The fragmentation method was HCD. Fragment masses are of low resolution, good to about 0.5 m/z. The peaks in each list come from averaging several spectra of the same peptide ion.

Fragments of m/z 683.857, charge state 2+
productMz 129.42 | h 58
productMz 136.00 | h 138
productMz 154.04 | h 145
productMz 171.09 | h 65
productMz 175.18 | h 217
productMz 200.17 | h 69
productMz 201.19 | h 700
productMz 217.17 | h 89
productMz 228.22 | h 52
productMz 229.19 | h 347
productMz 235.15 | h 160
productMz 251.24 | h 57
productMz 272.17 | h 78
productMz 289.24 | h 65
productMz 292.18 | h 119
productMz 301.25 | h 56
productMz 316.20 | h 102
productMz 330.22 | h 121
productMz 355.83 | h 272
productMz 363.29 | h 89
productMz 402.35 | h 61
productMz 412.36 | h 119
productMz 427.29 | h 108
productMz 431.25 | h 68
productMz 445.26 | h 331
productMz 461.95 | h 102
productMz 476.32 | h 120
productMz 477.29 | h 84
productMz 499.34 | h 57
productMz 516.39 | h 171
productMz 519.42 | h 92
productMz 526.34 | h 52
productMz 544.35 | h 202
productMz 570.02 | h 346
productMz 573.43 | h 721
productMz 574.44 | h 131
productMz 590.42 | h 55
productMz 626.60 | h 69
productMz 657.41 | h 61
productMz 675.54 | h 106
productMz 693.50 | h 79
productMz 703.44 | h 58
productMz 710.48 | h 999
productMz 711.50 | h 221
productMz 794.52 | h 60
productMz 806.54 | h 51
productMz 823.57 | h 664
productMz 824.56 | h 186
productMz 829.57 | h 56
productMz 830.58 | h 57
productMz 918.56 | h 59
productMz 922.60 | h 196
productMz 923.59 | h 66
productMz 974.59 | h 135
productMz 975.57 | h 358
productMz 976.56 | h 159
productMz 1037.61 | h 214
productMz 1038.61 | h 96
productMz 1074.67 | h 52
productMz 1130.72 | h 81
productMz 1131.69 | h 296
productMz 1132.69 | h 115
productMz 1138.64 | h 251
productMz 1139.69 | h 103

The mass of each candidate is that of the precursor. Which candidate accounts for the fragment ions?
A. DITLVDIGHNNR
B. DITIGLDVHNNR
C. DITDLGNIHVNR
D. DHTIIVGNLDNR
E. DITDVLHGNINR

DITDVLHGNINR, listed as E. Matched ions (b and y): 12 for A, 9 for B, 12 for C, 3 for D and 22 for E.

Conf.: confident
Peak labels: y1 175.18 | a2 201.19 | b2 229.19 | y2-NH3 272.17 | y2 289.24 | b3 330.22 | y6^2 355.83 | y3 402.35 | y7^2 412.36 | b4-H2O 427.29 | b4 445.26 | y8^2 461.95 | y4-NH3 499.34 | y4 516.39 | y9^2 519.42 | b5-H2O 526.34 | b5 544.35 | y10^2 570.02 | y5 573.43 | y5 13C 574.44 | y11^2 626.60 | b6 657.41 | y6-NH3 693.50 | y6 710.48 | y6 13C 711.50 | b7 794.52 | y7-NH3 806.54 | y7 823.57 | y7 13C 824.56 | y8 922.60 | y8 13C 923.59 | y9 1037.61 | y9 13C 1038.61 | y10 1138.64 | y10 13C 1139.69